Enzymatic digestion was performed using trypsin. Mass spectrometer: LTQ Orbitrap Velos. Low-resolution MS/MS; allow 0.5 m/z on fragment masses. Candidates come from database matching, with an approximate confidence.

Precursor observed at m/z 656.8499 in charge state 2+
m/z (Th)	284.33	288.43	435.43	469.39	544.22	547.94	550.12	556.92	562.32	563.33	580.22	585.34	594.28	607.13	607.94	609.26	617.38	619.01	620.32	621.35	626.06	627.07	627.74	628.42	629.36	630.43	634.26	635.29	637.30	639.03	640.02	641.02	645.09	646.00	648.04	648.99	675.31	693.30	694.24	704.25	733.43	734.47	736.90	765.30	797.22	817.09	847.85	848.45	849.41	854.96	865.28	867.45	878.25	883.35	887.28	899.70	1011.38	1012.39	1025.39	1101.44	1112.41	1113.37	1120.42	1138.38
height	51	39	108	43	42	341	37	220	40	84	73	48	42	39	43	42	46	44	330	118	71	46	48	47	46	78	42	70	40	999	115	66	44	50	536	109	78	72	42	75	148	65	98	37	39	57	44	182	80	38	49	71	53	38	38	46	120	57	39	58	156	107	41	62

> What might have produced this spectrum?
VTTYDLGQFLR
Estimated probability: 99%
Other contenders: n/a

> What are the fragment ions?
435.43 (y3); 547.94 (y9-H2O^2); 556.92 (y9^2); 562.32 (b5-H2O); 563.33 (y4); 580.22 (b5); 620.32 (y5); 621.35 (y5 iso1); 648.04 (p-H2O^2); 675.31 (b6-H2O); 693.30 (b6); 694.24 (b6 iso1); 733.43 (y6); 734.47 (y6 iso1); 848.45 (y7); 849.41 (y7 iso1); 1011.38 (y8); 1012.39 (y8 iso1); 1025.39 (b9); 1112.41 (y9); 1113.37 (y9 iso1)

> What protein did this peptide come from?
acid phosphatase (BEMITA_LOCUS7853, A0A9P0ADH1), residues 95 to 105.